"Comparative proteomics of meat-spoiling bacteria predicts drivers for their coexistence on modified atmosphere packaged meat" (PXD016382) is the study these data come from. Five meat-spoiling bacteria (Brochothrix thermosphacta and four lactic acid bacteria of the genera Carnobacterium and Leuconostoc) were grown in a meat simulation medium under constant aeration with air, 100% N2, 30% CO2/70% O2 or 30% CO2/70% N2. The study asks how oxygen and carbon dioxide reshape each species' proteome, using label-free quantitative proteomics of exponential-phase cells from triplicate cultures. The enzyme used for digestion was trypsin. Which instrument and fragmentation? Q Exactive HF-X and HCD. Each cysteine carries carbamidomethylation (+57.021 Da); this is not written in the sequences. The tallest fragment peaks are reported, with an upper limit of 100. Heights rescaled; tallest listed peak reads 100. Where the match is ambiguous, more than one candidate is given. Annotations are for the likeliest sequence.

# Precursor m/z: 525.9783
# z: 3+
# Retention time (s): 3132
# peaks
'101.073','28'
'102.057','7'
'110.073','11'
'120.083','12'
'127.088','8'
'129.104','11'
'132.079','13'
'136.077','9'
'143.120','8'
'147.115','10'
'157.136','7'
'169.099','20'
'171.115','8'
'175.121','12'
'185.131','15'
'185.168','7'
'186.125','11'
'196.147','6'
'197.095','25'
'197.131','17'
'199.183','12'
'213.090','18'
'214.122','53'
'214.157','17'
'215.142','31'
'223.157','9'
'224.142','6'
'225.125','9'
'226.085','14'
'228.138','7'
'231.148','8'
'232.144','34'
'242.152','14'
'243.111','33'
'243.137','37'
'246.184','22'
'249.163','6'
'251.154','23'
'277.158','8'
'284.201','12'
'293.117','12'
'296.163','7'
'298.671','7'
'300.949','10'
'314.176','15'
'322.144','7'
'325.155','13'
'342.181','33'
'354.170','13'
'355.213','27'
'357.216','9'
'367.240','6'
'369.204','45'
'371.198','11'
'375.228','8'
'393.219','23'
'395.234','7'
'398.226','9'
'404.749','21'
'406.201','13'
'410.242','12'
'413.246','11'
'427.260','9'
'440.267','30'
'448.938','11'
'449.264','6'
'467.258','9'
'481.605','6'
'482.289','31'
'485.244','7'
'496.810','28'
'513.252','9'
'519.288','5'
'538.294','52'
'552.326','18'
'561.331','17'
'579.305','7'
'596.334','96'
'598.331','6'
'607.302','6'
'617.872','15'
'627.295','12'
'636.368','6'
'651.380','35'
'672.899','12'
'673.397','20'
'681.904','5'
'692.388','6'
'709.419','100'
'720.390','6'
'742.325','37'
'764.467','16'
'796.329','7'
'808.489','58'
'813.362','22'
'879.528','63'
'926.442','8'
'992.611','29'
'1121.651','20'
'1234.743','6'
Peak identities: 175.12: y1 +R; 232.14: y2 +G; 369.20: y3 +H; 482.29: y4 +L; 596.33: y5 +N; 298.67: y5++; 709.42: y6 +I; 355.21: y6++; 808.49: y7 +V; 404.75: y7++; 879.53: y8 +A; 440.27: y8++; 992.61: y9 +L; 496.81: y9++; 1121.65: y10 +E; 561.33: y10++; 1234.74: y11 +L; 617.87: y11++; 681.90: y12++ +Q; 214.12: b2 +VN; 342.18: b3 +Q; 579.31: y5-NH3; 692.39: y6-NH3; 552.33: y10-H2O++; 672.90: y12-H2O++; 673.40: y12-NH3++; 197.10: b2-NH3; 325.16: b3-NH3; 186.13: a2; 143.12: int(AV-CO); 157.14: int(LA-CO); 171.12: int(AV); 185.13: int(LA); 214.16: int(QL-CO); 215.14: int(LE-CO); 225.13: int(LE-H2O); 228.14: int(IN); 242.15: int(QL); 243.11: int(NQ); 243.14: int(LE); 284.20: int(LAV); 296.16: int(ELA-H2O); 314.18: int(ELA); 371.20: int(QLE); 413.25: int(ELAV); 427.26: int(LELA); 485.24: int(NQLE); 101.07: Q immonium; 102.06: E immonium; 110.07: H immonium
Matches: {"VNQLELAVINLHGR": "very high"}
Modifications: none
Formula: C69H118N22O20
Bond coverage: 12 of 13
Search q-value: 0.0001
Measured neutral mass: 1574.913 Da
Residues the ladder does not order: V1-N2
Looks chimeric with: HLFDNDALIYEVK/3 at m/z 526.28, with 147.12: y1; 246.18: y2; 251.15: b2; 375.23: y3; 398.23: b3; 513.25: b4; 538.29: y4; 627.30: b5; 651.38: y5; 742.33: b6; 764.47: y6; 813.36: b7; 926.44: b8